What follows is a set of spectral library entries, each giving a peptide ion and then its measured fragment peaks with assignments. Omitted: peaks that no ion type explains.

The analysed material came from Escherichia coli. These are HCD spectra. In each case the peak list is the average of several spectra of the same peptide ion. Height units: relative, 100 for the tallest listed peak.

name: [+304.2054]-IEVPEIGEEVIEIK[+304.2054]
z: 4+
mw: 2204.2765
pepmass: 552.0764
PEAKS
Peak: 102.056 / 48.1 "Imm-E"
Peak: 282.706 / 5.8 "y2++"
Peak: 300.158 / 7.0 "EIG internal"
Peak: 305.212 / 28.4 "intact tag"
Peak: 316.116 / 15.4 "GEE internal"
Peak: 340.190 / 13.1 "PEI internal"
Peak: 390.302 / 6.5 "a1"
Peak: 415.185 / 6.1 "GEEV internal"
Peak: 418.297 / 54.2 "b1"
Peak: 429.202 / 5.9 "EIGE internal"
Peak: 451.319 / 95.4 "y1"
Peak: 519.346 / 10.6 "a2"
Peak: 526.255 / 9.9 "PEIGE internal"
Peak: 547.341 / 100.0 "b2"
Peak: 564.404 / 37.8 "y2"
Peak: 618.415 / 10.0 "a3"
Peak: 655.298 / 20.4 "PEIGEE internal"
Peak: 675.437 / 8.4 "y3-H2O"
Peak: 693.447 / 20.3 "y3"
Peak: 806.534 / 9.7 "y4"
Peak: 872.506 / 21.1 "b5"
Peak: 985.588 / 6.2 "b6"
How sure: 0.99

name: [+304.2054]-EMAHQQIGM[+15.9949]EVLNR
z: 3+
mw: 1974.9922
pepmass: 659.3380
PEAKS
Peak: 101.072 / 17.3 "Imm-Q"
Peak: 102.055 / 4.1 "Imm-E"
Peak: 104.053 / 4.6 "Imm-M"
Peak: 110.072 / 100.0 "Imm-H"
Peak: 158.093 / 5.3 "y1-NH3"
Peak: 175.120 / 31.0 "y1"
Peak: 305.211 / 15.9 "intact tag"
Peak: 387.200 / 9.8 "b4++"
Peak: 434.254 / 20.0 "b1"
Peak: 451.230 / 17.6 "b5++"
Peak: 501.322 / 5.6 "y4"
Peak: 515.258 / 10.1 "b6++"
Peak: 565.305 / 16.1 "b2"
Peak: 608.336 / 4.8 "a3"
Peak: 636.331 / 25.3 "b3"
Peak: 745.395 / 5.1 "a4"
Peak: 770.418 / 18.9 "y7-CH4SO"
Peak: 773.391 / 9.8 "b4"
Peak: 834.414 / 5.8 "y7"
Peak: 883.504 / 11.8 "y8-CH4SO"
Peak: 1011.562 / 8.1 "y9-CH4SO"
How sure: 0.99

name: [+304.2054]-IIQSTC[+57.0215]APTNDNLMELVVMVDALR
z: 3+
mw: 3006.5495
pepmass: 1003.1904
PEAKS
Peak: 101.072 / 20.6 "Imm-Q"
Peak: 104.054 / 18.8 "Imm-M"
Peak: 171.114 / 14.6 "PT-CO internal"
Peak: 175.121 / 74.4 "y1"
Peak: 199.109 / 14.6 "PT internal"
Peak: 228.137 / 14.5 "NL internal"
Peak: 230.079 / 14.3 "ND internal"
Peak: 231.118 / 10.7 "VM internal"
Peak: 261.095 / 17.7 "ME internal"
Peak: 305.211 / 28.0 "intact tag"
Peak: 313.153 / 10.1 "PTN internal"
Peak: 344.123 / 10.7 "NDN internal"
Peak: 359.243 / 69.7 "y3"
Peak: 374.178 / 11.5 "LME internal"
Peak: 418.297 / 100.0 "b1"
Peak: 428.182 / 33.6 "PTND internal"
Peak: 474.272 / 30.8 "y4"
Peak: 531.383 / 58.9 "b2"
Peak: 542.225 / 24.7 "PTNDN internal"
Peak: 573.345 / 22.2 "y5"
Peak: 655.314 / 19.9 "PTNDNL internal"
Peak: 659.444 / 42.3 "b3"
Peak: 704.385 / 41.3 "y6"
Peak: 746.476 / 14.9 "b4"
Peak: 803.454 / 81.9 "y7"
Peak: 847.518 / 13.6 "b5"
Peak: 902.523 / 56.9 "y8"
Peak: 989.561 / 13.2 "b6-H2O"
Peak: 1007.558 / 38.0 "b6"
Peak: 1015.610 / 40.6 "y9"
Peak: 1050.599 / 11.9 "a7"
Peak: 1078.594 / 99.6 "b7"
Peak: 1144.655 / 43.3 "y10"
Peak: 1275.694 / 51.8 "y11"
How sure: 0.99

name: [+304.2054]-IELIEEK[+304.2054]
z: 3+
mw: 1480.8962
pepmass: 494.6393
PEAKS
Peak: 102.056 / 32.5 "Imm-E"
Peak: 215.141 / 7.7 "EL-CO internal"
Peak: 231.099 / 3.0 "EE-CO internal"
Peak: 241.083 / 4.9 "EE-H2O internal"
Peak: 243.136 / 7.7 "EL internal"
Peak: 259.095 / 7.0 "EE internal"
Peak: 305.212 / 17.9 "intact tag"
Peak: 390.301 / 5.4 "a1"
Peak: 418.297 / 36.8 "b1"
Peak: 451.319 / 38.6 "y1"
Peak: 519.346 / 8.5 "a2"
Peak: 547.341 / 100.0 "b2"
Peak: 562.352 / 7.3 "y2-H2O"
Peak: 580.362 / 20.7 "y2"
Peak: 632.431 / 10.4 "a3"
Peak: 691.395 / 8.6 "y3-H2O"
Peak: 709.406 / 20.7 "y3"
Peak: 773.511 / 7.4 "b4"
Peak: 822.490 / 3.1 "y4"
Peak: 902.549 / 2.0 "b5"
How sure: 0.99

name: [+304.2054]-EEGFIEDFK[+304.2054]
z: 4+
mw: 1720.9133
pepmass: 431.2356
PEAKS
Peak: 102.056 / 69.2 "Imm-E"
Peak: 299.697 / 10.1 "y2++"
Peak: 305.212 / 18.3 "intact tag"
Peak: 358.162 / 9.4 "IED internal"
Peak: 434.255 / 66.9 "b1"
Peak: 451.318 / 100.0 "y1"
Peak: 563.298 / 17.9 "b2"
Peak: 598.391 / 18.0 "y2"
Peak: 602.305 / 4.3 "b3-H2O"
Peak: 620.320 / 80.2 "b3"
Peak: 713.419 / 13.7 "y3"
Peak: 739.393 / 31.6 "a4"
Peak: 749.380 / 5.2 "b4-H2O"
Peak: 767.388 / 34.2 "b4"
Peak: 842.462 / 4.5 "y4"
How sure: 0.99

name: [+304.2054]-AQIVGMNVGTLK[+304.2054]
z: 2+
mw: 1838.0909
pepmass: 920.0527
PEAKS
Peak: 101.072 / 6.2 "Imm-Q"
Peak: 104.054 / 6.7 "Imm-M"
Peak: 157.099 / 12.9 "VG internal"
Peak: 305.212 / 34.2 "intact tag"
Peak: 348.255 / 9.9 "a1"
Peak: 376.250 / 94.1 "b1"
Peak: 451.319 / 71.4 "y1"
Peak: 476.315 / 15.6 "a2"
Peak: 504.309 / 100.0 "b2"
Peak: 564.404 / 14.9 "y2"
Peak: 589.400 / 23.0 "a3"
Peak: 617.395 / 75.0 "b3"
Peak: 665.450 / 6.0 "y3"
Peak: 704.459 / 9.8 "y4-H2O"
Peak: 716.464 / 49.9 "b4"
Peak: 722.473 / 26.3 "y4"
Peak: 773.487 / 24.7 "b5"
Peak: 821.543 / 6.9 "y5"
Peak: 904.527 / 15.2 "b6"
Peak: 935.589 / 10.3 "y6"
Peak: 1018.571 / 27.3 "b7"
Peak: 1117.636 / 15.6 "b8"
Peak: 1123.652 / 23.6 "y8"
Peak: 1222.720 / 16.0 "y9"
Peak: 1257.698 / 6.8 "b10-H2O"
Peak: 1275.716 / 7.2 "b10"
How sure: 0.99